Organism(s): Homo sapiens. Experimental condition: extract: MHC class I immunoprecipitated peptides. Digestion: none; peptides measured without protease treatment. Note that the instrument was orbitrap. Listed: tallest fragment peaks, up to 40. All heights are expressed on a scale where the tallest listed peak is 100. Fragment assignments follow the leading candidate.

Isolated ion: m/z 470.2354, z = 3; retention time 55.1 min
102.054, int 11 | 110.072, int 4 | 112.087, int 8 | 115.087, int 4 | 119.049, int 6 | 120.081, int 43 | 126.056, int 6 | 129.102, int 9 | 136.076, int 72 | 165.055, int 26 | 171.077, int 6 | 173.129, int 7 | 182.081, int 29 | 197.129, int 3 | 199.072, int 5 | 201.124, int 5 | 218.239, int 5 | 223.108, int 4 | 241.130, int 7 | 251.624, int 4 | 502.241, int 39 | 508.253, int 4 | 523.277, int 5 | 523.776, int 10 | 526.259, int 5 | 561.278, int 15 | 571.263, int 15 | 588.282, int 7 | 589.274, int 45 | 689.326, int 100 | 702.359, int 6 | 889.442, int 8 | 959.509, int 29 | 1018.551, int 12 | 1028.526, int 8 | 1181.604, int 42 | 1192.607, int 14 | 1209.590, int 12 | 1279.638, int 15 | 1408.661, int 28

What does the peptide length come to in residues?
A total of 11 residues.

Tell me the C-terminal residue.
Tyrosine, written Y.

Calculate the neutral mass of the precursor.
The neutral mass is 1407.684 Da, from (m/z − 1.00728) × 3.

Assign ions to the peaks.
| m/z | ion |
|---|---|
| 102.054 | a1 |
| 112.087 | imm. R-NH3 |
| 120.081 | imm. F |
| 136.076 | imm. Y |
| 173.129 | internal SI-CO |
| 182.081 | y1 |
| 199.072 | b2-H2O |
| 201.124 | internal SI |
| 251.624 | b4-H2O^2 |
| 502.241 | b4-H2O |
| 508.253 | internal TRSY |
| 523.277 | y8^2 |
| 523.776 | b9-H2O^2 |
| 588.282 | y4 |
| 589.274 | b5-H2O |
| 689.326 | y5 |
| 702.359 | b6-H2O |
| 889.442 | y7 |
| 959.509 | b8-H2O |
| 1028.526 | y8-NH3 |
| 1192.607 | y9 |
| 1209.590 | b10-H2O |
| 1279.638 | y10 |

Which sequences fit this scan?
ESFRSITRSYY (99%)